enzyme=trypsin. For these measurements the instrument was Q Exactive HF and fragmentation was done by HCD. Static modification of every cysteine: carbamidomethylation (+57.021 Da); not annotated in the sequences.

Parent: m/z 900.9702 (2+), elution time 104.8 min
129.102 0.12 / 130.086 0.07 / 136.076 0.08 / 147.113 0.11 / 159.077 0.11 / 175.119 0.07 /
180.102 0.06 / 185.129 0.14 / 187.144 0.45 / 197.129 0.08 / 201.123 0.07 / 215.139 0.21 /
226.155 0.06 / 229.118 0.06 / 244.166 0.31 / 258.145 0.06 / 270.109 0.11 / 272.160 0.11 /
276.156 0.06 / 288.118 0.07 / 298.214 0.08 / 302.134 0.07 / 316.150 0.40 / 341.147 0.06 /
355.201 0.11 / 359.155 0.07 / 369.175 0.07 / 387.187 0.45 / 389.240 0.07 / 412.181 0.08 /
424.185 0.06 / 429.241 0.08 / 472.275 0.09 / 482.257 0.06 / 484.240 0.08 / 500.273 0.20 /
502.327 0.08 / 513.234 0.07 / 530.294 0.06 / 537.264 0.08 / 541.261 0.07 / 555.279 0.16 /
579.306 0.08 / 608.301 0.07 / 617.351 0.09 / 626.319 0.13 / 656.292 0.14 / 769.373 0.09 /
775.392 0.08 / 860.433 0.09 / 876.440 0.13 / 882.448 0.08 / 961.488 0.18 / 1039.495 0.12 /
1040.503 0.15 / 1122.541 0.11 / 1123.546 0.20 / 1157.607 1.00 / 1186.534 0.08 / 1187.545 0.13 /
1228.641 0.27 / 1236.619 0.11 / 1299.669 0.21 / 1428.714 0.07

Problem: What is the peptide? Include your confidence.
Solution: TLGTEAAPVTNEDLLEK
Reliability: almost certain
Runners-up: -

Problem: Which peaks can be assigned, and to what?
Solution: y10 = 1157.607; a2 = 187.144; a3 = 244.166; y11 = 1228.641; b2 = 215.139; y12 = 1299.669; y8 = 961.488; b6-H2O = 555.279; int. PVTNED = 656.292; b7-H2O = 626.319; y1-H2O = 129.102; b3 = 272.160; int. GTE-H2O = 270.109; b4-H2O = 355.201; y1 = 147.113; int. GT = 159.077; y5 = 617.351; y7 = 860.433; b5-H2O = 484.240; y4 = 502.327; y10 2+ = 579.306; b2-H2O = 197.129; int. PVTNE = 541.261; int. VT = 201.123; y3 = 389.240; int. GTEA = 359.155; y13 = 1428.714; int. EAAP = 369.175; int. GTE = 288.118; int. TEA = 302.134; y1-NH3 = 130.086; y2 = 276.156; int. DL = 229.118; y2-H2O = 258.145

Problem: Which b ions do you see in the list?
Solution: b2 and b3.

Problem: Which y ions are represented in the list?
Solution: y1, y2, y3, y4, y5, y7, y8, y10, y11, y12 and y13.

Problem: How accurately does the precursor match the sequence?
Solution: Theory gives m/z 900.9649; the error is then +5.9 ppm.